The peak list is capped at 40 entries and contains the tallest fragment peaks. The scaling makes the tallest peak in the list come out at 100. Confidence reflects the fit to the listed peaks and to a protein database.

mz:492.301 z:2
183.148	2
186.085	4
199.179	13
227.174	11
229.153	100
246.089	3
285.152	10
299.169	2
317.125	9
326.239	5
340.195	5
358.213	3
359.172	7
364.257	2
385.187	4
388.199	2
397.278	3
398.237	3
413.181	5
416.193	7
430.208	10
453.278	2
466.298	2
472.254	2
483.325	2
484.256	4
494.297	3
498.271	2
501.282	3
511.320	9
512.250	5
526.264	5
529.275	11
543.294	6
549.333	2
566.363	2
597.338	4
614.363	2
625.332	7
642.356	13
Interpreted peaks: {"y2 +PL": 229.153, "b2 +II": 227.174, "b3 +V": 326.239, "b4 +A": 397.278, "b5 +N": 511.320, "b6 +M": 642.356, "b5-17": 494.297, "b6-17": 625.332, "a2": 199.179, "a5": 483.325, "a6": 614.363, "internal AN": 186.085, "internal NM": 246.089, "internal VAN": 285.152, "internal ANM": 317.125, "internal NML": 359.172, "internal IVAN": 398.237, "internal VANM": 416.193, "internal ANML": 430.208}
Candidate: IIVANMLPL
Est. probability: 0.99
Theoretical neutral mass: 982.5885 Da | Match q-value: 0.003 | Precursor neutral mass: 982.587 Da

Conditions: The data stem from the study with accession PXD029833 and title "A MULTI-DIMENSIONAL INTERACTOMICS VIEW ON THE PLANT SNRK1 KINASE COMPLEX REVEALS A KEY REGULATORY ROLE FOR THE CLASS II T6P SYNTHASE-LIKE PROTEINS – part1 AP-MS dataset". The sample was obtained from Arabidopsis thaliana. The digestion used trypsin.